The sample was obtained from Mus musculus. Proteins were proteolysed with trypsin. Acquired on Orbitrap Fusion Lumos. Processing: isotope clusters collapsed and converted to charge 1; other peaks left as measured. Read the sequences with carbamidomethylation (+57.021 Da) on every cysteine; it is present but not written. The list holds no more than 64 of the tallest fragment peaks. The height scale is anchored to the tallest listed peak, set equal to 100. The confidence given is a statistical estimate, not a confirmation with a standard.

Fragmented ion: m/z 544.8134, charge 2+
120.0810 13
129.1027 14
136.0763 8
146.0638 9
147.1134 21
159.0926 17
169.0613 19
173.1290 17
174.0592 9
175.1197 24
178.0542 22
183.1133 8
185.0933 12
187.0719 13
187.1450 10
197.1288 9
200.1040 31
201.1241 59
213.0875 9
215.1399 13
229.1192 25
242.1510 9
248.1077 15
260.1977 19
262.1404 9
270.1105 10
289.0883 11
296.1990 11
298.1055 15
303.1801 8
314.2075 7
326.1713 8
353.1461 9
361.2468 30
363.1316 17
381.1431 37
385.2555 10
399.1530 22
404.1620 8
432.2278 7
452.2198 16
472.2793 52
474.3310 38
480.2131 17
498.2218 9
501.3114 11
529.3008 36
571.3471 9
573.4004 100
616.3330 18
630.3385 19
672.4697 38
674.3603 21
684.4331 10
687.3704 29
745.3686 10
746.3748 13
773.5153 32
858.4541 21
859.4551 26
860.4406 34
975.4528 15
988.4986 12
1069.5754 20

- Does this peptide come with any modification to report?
  None to report.

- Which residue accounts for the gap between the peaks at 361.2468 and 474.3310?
  For a gap of 113.0842, the match is leucine or isoleucine (L/I), with residue mass 113.0841.

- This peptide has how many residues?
  Length: 10 residues.

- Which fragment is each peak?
  129.1027: y1-H2O, 147.1134: y1, 169.0613: b2-H2O, 187.0719: b2, 260.1977: y2, 296.1990: int(VLT-H2O), 298.1055: b3-H2O, 314.2075: int(VLT), 361.2468: y3, 399.1530: b4-H2O, 474.3310: y4, 498.2218: b5-H2O, 573.4004: y5, 672.4697: y6, 773.5153: y7

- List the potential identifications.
  EGETVVLTLK
Certainty: very high, 99%
Other possibilities: none

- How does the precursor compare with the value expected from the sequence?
  The calculated value is m/z 544.8135, and the resulting error is -0.2 ppm.